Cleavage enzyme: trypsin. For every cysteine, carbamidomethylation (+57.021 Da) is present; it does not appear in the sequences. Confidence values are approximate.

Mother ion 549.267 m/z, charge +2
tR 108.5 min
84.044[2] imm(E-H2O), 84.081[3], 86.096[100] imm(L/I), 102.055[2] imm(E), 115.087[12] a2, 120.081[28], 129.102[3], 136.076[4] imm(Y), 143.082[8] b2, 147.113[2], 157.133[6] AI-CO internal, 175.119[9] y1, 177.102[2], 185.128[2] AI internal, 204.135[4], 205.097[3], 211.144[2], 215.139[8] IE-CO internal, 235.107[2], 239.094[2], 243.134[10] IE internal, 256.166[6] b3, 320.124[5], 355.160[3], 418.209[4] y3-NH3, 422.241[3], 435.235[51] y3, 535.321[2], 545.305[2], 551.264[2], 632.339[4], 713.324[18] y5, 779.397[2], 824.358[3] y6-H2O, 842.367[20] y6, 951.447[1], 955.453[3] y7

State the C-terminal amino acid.
R, that is, arginine.

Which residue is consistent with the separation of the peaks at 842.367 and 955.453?
Peak-to-peak difference 113.086; matches leucine or isoleucine (L/I), residue mass 113.084.

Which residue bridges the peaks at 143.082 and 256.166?
It works out to 113.084, which fits leucine or isoleucine (L/I) (residue mass 113.084).

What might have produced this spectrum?
AAIEYDPYR
Confidence: near certain, 99%
Also possible: nothing close